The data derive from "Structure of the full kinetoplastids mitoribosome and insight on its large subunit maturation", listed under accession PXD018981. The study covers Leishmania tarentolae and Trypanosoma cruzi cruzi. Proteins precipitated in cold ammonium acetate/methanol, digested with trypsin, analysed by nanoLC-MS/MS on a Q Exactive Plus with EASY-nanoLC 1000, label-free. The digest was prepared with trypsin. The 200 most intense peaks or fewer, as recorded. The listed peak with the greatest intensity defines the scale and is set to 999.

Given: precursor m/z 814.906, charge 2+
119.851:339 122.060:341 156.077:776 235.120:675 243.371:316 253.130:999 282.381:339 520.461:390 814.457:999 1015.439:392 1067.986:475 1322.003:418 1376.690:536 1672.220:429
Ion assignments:
y2	253.13
y1	156.08
y2-H2O	235.12
b13	1376.69
Candidate sequences:
  RTMMGANGVPVVYPH	about even